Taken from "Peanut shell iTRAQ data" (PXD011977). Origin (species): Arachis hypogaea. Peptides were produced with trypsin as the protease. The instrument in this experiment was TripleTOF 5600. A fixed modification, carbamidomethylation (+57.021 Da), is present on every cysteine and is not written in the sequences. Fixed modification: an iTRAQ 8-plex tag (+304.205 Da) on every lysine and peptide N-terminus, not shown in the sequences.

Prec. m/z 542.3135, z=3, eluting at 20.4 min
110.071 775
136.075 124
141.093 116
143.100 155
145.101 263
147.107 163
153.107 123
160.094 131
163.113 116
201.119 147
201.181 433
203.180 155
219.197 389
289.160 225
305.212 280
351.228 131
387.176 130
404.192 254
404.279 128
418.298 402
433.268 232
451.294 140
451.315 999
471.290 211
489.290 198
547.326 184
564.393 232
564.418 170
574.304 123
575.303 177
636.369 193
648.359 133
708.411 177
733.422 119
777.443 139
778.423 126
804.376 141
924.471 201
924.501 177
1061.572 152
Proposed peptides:
- IETEFHIK	99%
PTMs: only the fixed ones
Calculated mass: 1623.9446 Da
Precursor error: -15.9 ppm
Intensity explained: 41%
Bonds covered: 7 of 7
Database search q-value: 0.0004
Fragment assignments:
110.071 775 immonium H
136.075 124 ?
141.093 116 ?
143.100 155 ?
145.101 263 ?
147.107 163 ?
153.107 123 ?
160.094 131 ?
163.113 116 ?
201.119 147 ?
201.181 433 ?
203.180 155 ?
219.197 389 ?
289.160 225 ?
305.212 280 whole tag
351.228 131 y3^2
387.176 130 ?
404.192 254 ?
404.279 128 ?
418.298 402 b1
433.268 232 ?
451.294 140 ?
451.315 999 y1
471.290 211 ?
489.290 198 y5^2
547.326 184 b2
564.393 232 y2
564.418 170 ?
574.304 123 ?
575.303 177 ?
636.369 193 ?
648.359 133 ?
708.411 177 ?
733.422 119 ?
777.443 139 b4
778.423 126 ?
804.376 141 ?
924.471 201 ?
924.501 177 b5
1061.572 152 b6